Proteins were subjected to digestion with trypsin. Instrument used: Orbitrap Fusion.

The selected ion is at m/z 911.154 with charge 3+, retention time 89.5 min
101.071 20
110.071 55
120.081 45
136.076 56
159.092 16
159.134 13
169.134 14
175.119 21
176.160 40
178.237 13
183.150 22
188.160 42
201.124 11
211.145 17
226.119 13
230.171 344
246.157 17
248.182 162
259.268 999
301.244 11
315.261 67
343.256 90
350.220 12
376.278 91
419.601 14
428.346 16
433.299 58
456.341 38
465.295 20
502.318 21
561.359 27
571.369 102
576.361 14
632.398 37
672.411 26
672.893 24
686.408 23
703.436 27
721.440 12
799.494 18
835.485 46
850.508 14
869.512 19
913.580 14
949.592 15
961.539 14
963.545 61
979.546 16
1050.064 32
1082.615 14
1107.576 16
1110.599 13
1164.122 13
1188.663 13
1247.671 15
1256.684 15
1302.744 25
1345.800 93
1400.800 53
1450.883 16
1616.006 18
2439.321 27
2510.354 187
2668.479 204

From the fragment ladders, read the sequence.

At charge 3+, a precursor m/z of 911.154 gives a neutral mass of 2730.440 Da.

y series, C-terminal residue first, counted from water plus a proton (19.018):
y1 376.278: +357.260 = K(+229.16)
y2 433.299: +57.021 = G
y3 561.359: +128.060 = Q
y4 632.398: +71.039 = A
y5 703.436: +71.038 = A
y6 850.508: +147.072 = F
y7 979.546: +129.038 = E
y ion 1345.800: +366.254 = a gap (residues unknown)
End of the y ladder to MH+: 1385.65 = a gap (residues unknown)

Stepping through the b ions from the N-terminus, beginning from a proton (1.007):
b1 343.256: +342.249 = L/I with the terminal +229.16
b2 456.341: +113.085 = L/I
b3 571.369: +115.028 = D
b4 672.411: +101.042 = T
b5 835.485: +163.074 = Y
b6 963.545: +128.060 = Q
b7 1110.599: +147.054 = F

Joining the ladders at b 1110.599 and y 1345.800: 276.06 = a gap (residues unknown)

Reading, N- to C-terminus: (tmt)-LLDTYQF[276.06 Da][366.254 Da]EFAAQGK(tmt) (unresolved stretches are given as masses). Leu and Ile weigh the same, so both are written L.

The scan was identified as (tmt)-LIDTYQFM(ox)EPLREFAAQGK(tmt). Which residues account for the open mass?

M(ox)E weighs 276.078, for the gap of 276.06.
PLR weighs 366.238, for the gap of 366.254.
Its calculated mass is 2730.446 Da, and the precursor gives 2730.440.

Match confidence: 99%
Ions assigned: 101.071: imm Q, 120.081: imm F, 136.076: imm Y, 230.171: intact tag, 315.261: a1, 343.256: b1, 376.278: y1, 428.346: a2, 433.299: y2, 456.341: b2, 561.359: y3, 571.369: b3, 632.398: y4, 672.411: b4, 686.408: y5-NH3, 703.436: y5, 835.485: b5, 850.508: y6, 961.539: y7-H2O, 963.545: b6, 979.546: y7, 1082.615: a7, 1110.599: b7, 1345.800: y10